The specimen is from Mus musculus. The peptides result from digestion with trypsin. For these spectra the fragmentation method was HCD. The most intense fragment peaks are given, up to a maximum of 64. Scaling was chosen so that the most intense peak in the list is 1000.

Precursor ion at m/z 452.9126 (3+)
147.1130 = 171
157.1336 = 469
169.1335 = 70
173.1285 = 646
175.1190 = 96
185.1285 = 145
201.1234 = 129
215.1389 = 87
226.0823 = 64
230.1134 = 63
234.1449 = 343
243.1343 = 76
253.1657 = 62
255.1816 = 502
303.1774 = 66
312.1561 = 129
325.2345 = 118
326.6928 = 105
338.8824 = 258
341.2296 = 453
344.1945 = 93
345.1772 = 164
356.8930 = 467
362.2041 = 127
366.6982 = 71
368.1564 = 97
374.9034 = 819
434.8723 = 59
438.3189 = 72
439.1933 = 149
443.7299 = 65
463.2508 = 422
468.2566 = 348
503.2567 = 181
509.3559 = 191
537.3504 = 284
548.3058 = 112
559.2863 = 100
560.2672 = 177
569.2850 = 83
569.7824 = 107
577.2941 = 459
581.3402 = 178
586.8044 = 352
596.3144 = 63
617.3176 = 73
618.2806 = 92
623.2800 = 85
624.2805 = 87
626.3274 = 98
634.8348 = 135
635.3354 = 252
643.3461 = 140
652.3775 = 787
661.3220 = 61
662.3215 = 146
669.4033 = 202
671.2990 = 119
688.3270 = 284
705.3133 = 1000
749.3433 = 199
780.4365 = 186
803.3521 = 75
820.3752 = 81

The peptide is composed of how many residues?
Length: 12 residues.

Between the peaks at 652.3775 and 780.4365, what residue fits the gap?
The residue matching the gap of 128.0590 is glutamine (Q), residue mass 128.0586.

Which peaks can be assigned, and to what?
{"147.1130": "y(1)", "234.1449": "y(2)", "362.2041": "y(3)", "463.2508": "y(4)", "577.2941": "y(5)", "820.3752": "y(7)", "586.8044": "y(10)^2", "643.3461": "y(11)^2", "185.1285": "b(2)", "341.2296": "b(3)", "537.3504": "b(5)", "652.3775": "b(6)", "326.6928": "b(6)^2", "780.4365": "b(7)", "344.1945": "y(3)-H2O", "345.1772": "y(3)-NH3", "559.2863": "y(5)-H2O", "560.2672": "y(5)-NH3", "688.3270": "y(6)-NH3", "803.3521": "y(7)-NH3", "634.8348": "y(11)-NH3^2", "157.1336": "a(2)", "509.3559": "a(5)", "230.1134": "internal-TQ", "312.1561": "internal-PVD", "468.2566": "internal-RPVD"}

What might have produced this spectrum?
ALRPVDQNTQSK, 0.99

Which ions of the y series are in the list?
y1, y2, y3, y4, y5, y7, y10 and y11.

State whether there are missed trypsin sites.
No.

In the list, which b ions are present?
b2, b3, b5, b6 and b7.